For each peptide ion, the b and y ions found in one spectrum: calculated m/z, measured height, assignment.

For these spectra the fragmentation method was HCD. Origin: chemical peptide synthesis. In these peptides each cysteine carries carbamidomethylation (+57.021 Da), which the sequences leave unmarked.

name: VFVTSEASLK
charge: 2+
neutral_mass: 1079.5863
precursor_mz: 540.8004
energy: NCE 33
mz: [147.1128, 247.1441, 260.1969, 346.2125, 347.2289, 418.2660, 547.3086, 634.3406, 735.3883, 834.4567, 981.5251]
relInt: [0.10, 0.62, 0.05, 0.04, 0.13, 0.12, 0.07, 0.26, 0.79, 1.00, 0.23]
annotation: ["y1", "b2", "y2", "b3", "y3", "y4", "y5", "y6", "y7", "y8", "y9"]

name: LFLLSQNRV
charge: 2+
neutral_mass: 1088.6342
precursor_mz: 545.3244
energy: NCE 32
mz: [118.0863, 261.1598, 274.1874, 374.2438, 388.2303, 415.2481, 516.2889, 603.3209, 716.4050, 829.4890, 976.5574]
relInt: [0.01, 0.84, 0.02, 0.22, 0.06, 0.01, 0.13, 0.97, 0.88, 1.00, 0.16]
annotation: ["y1", "b2", "y2", "b3", "y3", "y7++", "y4", "y5", "y6", "y7", "y8"]

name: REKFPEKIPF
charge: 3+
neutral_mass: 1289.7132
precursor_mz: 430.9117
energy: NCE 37
mz: [166.0863, 263.1390, 281.1608, 286.1510, 329.6872, 365.7103, 376.2231, 394.2085, 414.2459, 458.2560, 504.3181, 514.7980, 561.3143, 633.3607, 658.3671, 730.4134, 787.4097, 915.5047]
relInt: [0.11, 1.00, 0.36, 0.23, 0.09, 0.15, 0.05, 0.08, 0.83, 0.37, 0.03, 0.19, 0.32, 0.02, 0.02, 0.02, 0.34, 0.13]
annotation: ["y1", "y2", "b4++", "b2", "b5++", "y6++", "y3", "b6++", "b3", "b7++", "y4", "b8++", "b4", "y5", "b5", "y6", "b6", "b7"]

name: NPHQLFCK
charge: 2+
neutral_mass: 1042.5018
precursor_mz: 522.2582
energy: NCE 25
mz: [147.1128, 212.1030, 307.1435, 349.1619, 416.7104, 454.2119, 465.2367, 567.2960, 695.3545, 832.4134]
relInt: [0.02, 0.02, 0.02, 0.01, 1.00, 0.01, 0.09, 0.03, 0.05, 0.05]
annotation: ["y1", "b2", "y2", "b3", "y6++", "y3", "y7++", "y4", "y5", "y6"]

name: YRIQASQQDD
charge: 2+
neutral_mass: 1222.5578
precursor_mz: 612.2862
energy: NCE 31
mz: [134.0448, 249.0717, 320.1717, 360.1954, 377.1303, 424.2247, 433.2558, 488.2540, 561.3143, 632.3515, 719.3835, 847.4421, 975.5007]
relInt: [0.28, 0.49, 0.23, 0.15, 0.22, 0.12, 0.11, 0.12, 0.84, 0.89, 0.66, 1.00, 0.46]
annotation: ["y1", "y2", "b2", "b6++", "y3", "b7++", "b3", "b8++", "b4", "b5", "b6", "b7", "b8"]

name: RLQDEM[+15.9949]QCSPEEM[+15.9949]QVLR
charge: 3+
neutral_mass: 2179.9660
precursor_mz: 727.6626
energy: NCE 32
mz: [175.1190, 270.1924, 288.2030, 321.6639, 387.2714, 395.1816, 398.2510, 459.2109, 509.2553, 513.2780, 515.3300, 539.2263, 552.7713, 642.3206, 662.3654, 789.3560, 791.4080, 917.4146, 920.4506, 1017.5034, 1077.4452, 1104.5354, 1164.4772, 1264.5660]
relInt: [0.23, 0.07, 0.23, 0.02, 0.09, 0.25, 0.29, 0.09, 0.75, 0.38, 0.10, 0.11, 0.04, 0.49, 0.15, 0.50, 0.25, 0.42, 0.21, 1.00, 0.09, 0.30, 0.23, 0.07]
annotation: ["y1", "b2", "y2", "b5++", "y3", "b6++", "b3", "b7++", "y8++", "b4", "y4", "b8++", "y9++", "b5", "y5", "b6", "y6", "b7", "y7", "y8", "b8", "y9", "b9", "y10"]

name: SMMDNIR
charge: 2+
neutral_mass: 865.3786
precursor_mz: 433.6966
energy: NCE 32
mz: [175.1190, 219.0798, 288.2030, 402.2459, 517.2729, 648.3134, 779.3539]
relInt: [0.15, 0.12, 0.03, 0.26, 0.33, 1.00, 0.05]
annotation: ["y1", "b2", "y2", "y3", "y4", "y5", "y6"]

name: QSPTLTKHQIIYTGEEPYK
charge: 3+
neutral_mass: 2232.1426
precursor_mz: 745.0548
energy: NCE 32
mz: [147.1128, 216.0979, 310.1761, 407.2289, 447.2456, 536.2715, 665.3141, 722.3356, 739.3698, 823.3832, 853.9410, 910.4831, 961.0069, 986.4465, 1009.5333, 1053.0493, 1099.5306, 1212.6146, 1340.6732, 1477.7322]
relInt: [0.35, 0.26, 0.13, 1.00, 0.26, 0.17, 0.09, 0.43, 0.30, 0.57, 0.13, 0.13, 0.13, 0.87, 0.61, 0.09, 0.65, 0.26, 0.22, 0.22]
annotation: ["y1", "b2", "y2", "y3", "b8++", "y4", "y5", "y6", "y12++", "y7", "y14++", "y15++", "y16++", "y8", "y17++", "y18++", "y9", "y10", "y11", "y12"]

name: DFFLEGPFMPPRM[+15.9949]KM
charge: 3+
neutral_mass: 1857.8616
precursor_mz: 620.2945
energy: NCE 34
mz: [150.0583, 263.1026, 278.1533, 388.2013, 410.1711, 453.7216, 523.2551, 527.2557, 575.7821, 604.2928, 668.8141, 678.3426, 725.3562, 775.3953, 798.8904, 906.4358, 1053.5043, 1150.5570, 1207.5785]
relInt: [0.29, 0.56, 0.03, 0.12, 0.26, 0.03, 0.02, 0.04, 0.15, 0.21, 0.13, 0.12, 0.08, 1.00, 0.06, 0.14, 0.06, 0.03, 0.03]
annotation: ["y1", "b2", "y2", "y6++", "b3", "y7++", "b4", "y8++", "y9++", "y10++", "y11++", "y5", "y12++", "y6", "y13++", "y7", "y8", "y9", "y10"]

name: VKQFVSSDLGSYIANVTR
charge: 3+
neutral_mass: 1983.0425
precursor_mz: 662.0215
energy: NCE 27
mz: [175.1190, 228.1707, 276.1666, 337.2032, 356.2292, 375.2350, 418.7349, 446.2322, 462.2509, 489.2780, 503.2976, 531.2849, 560.3151, 574.8010, 602.3661, 648.3331, 673.3992, 689.3981, 776.4301, 836.4625, 854.9489, 891.4570, 905.4727, 923.4945, 980.5160, 1004.5411, 1061.5626, 1093.6000, 1148.5946, 1295.6591, 1311.6580]
relInt: [0.04, 0.04, 0.07, 0.04, 0.02, 0.05, 0.05, 0.04, 0.01, 0.31, 0.05, 0.04, 1.00, 0.02, 0.09, 0.01, 0.60, 0.03, 0.01, 0.22, 0.01, 0.15, 0.02, 0.11, 0.22, 0.06, 0.05, 0.01, 0.10, 0.01, 0.09]
annotation: ["y1", "b2", "y2", "y6++", "b3", "y3", "y7++", "b8++", "y8++", "y4", "b4", "b10++", "y5", "b11++", "b5", "y12++", "y6", "b6", "b7", "y7", "b16++", "b8", "b17++", "y8", "y9", "b9", "b10", "y10", "b11", "y12", "b12"]

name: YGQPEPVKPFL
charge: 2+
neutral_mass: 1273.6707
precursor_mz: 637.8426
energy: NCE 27
mz: [132.1019, 221.0921, 279.1703, 349.1506, 350.7232, 376.2231, 446.2034, 463.7709, 504.3181, 527.8002, 572.2953, 575.2460, 700.4392, 771.3672, 829.4818, 899.4622, 926.5346, 1111.6146, 1143.5834]
relInt: [0.03, 0.11, 0.03, 0.54, 0.04, 0.17, 0.01, 0.34, 0.12, 0.03, 0.02, 0.09, 0.36, 0.05, 0.04, 0.05, 1.00, 0.02, 0.01]
annotation: ["y1", "b2", "y2", "b3", "y6++", "y3", "b4", "y8++", "y4", "y9++", "b10++", "b5", "y6", "b7", "y7", "b8", "y8", "y10", "b10"]

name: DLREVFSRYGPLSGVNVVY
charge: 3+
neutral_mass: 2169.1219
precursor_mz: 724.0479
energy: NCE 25
mz: [182.0812, 281.1496, 612.3120, 717.3804, 760.8964, 789.4072, 838.9414, 895.9628, 945.4971, 995.0312]
relInt: [0.19, 0.14, 0.02, 0.08, 0.05, 0.19, 0.18, 0.76, 1.00, 0.34]
annotation: ["y1", "y2", "b10++", "b12++", "b13++", "b14++", "b15++", "b16++", "b17++", "b18++"]